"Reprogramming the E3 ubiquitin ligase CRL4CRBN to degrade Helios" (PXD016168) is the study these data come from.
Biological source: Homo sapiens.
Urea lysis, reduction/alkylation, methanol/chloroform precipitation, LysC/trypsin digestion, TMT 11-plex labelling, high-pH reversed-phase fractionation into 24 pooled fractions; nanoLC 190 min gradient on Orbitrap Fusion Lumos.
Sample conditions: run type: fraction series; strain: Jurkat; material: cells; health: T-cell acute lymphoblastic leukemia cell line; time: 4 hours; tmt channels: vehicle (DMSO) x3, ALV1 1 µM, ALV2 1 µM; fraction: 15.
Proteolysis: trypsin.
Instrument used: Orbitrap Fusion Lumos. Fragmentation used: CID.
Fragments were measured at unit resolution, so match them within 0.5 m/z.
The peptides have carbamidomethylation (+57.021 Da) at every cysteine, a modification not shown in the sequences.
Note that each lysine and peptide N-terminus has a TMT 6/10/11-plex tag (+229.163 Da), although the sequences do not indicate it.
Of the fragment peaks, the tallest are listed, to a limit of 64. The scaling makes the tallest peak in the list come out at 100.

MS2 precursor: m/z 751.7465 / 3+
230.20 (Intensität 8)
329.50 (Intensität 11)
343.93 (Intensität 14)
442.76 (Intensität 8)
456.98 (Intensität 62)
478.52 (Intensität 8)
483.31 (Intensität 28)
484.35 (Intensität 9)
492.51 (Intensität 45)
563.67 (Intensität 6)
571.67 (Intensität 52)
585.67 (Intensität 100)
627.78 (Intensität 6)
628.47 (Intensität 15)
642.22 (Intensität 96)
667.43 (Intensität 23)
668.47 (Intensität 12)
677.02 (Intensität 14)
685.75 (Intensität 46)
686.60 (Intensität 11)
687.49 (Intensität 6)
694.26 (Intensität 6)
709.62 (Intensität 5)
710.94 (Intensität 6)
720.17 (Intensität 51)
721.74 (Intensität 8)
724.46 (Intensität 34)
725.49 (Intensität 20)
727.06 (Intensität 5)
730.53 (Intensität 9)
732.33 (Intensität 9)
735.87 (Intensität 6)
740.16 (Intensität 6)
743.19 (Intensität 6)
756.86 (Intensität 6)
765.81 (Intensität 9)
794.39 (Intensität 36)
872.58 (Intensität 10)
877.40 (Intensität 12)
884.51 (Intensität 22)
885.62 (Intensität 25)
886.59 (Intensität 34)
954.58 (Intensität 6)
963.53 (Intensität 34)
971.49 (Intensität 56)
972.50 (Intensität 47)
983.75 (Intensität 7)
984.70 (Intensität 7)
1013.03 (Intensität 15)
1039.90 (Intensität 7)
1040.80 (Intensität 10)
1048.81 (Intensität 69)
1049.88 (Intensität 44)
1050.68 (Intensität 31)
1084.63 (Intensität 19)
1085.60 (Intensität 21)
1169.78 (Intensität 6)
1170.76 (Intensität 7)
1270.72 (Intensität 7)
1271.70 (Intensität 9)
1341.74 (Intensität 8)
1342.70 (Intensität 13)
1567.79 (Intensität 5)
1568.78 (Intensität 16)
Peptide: VKPEAWLSCGPSPGPGR
P(correct): 0.99
Chemical formula: C95[13C]8H163N25[15N]2O27S
Calculated mass: 2252.2142 Da
Bonds covered: 10 of 16
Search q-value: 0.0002
Protein match: T-cell surface glycoprotein CD1e, membrane-associated (CD1E, P15812)
Position in protein: 209-225
Stretches of unproven order: V1-K2, P11-S12, P13-R17
Assignments:
* 585.67 = b6^2+
* 642.22 = b7^2+
* 456.98 = b4^2+
* 971.49 = y10
* 685.75 = b8^2+
* 492.51 = b5^2+
* 794.39 = b10^2+
* 724.46 = y8
* 483.31 = y5
* 667.43 = y7
* 884.51 = y9
* 725.49 = y8 iso1
* 1084.63 = y11
* 343.93 = b2^2+
* 877.40 = b12-H2O^2+ or b12-NH3^2+
* 668.47 = y7 iso1
* 765.81 = b9^2+
* 484.35 = y5 iso1
* 1341.74 = y13
* 442.76 = y9^2+
* 1270.72 = y12
* 983.75 = b5
* 1169.78 = b6
* 735.87 = y14^2+
* 727.06 = y14-H2O^2+
* 1567.79 = y15